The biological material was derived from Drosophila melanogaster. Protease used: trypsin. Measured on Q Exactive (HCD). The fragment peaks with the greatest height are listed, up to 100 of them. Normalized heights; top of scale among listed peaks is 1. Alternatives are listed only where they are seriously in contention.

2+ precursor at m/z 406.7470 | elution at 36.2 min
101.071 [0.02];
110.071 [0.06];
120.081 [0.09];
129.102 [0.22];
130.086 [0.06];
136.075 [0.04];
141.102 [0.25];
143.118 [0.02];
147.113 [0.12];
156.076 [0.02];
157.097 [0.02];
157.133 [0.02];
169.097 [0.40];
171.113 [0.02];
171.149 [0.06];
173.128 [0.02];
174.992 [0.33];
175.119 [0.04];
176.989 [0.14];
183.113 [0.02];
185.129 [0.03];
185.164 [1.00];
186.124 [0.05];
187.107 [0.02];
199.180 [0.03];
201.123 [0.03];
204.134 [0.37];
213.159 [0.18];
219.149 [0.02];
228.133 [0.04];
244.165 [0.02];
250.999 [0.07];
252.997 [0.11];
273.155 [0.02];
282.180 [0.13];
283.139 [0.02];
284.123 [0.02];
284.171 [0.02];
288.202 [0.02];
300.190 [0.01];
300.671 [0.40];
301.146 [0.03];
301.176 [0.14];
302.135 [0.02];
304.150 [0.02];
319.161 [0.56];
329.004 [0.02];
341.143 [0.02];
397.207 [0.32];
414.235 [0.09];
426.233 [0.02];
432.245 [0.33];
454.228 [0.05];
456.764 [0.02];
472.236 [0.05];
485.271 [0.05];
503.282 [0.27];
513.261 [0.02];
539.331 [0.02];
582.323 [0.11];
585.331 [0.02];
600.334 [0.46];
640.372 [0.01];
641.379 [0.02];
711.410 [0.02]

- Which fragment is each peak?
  {"y_1+": 147.113, "y_2+": 204.134, "y_3+": 319.161, "y_4+": 432.245, "y_5+": 503.282, "y_6+": 600.334, "y_6++": 300.671, "b_2+": 213.159, "y_1-H2O+": 129.102, "y_1-NH3+": 130.086, "y_2-H2O+": 186.124, "y_2-NH3+": 187.107, "y_3-NH3+": 302.135, "y_4-H2O+": 414.235, "a_2+": 185.164, "internal-PA-CO": 141.102, "internal-AL-CO": 157.133, "internal-PA": 169.097, "internal-AL": 185.129, "internal-IPA": 282.180, "internal-PALN[Deamidated]": 397.207, "internal-PALN[Deamidated]G": 454.228}

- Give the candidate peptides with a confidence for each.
  1. VIPALN[Deamidated]GK	secure

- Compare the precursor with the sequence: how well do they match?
  The deviation from the calculated m/z of 406.7475 is -1.1 ppm.

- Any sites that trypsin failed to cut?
  It has none.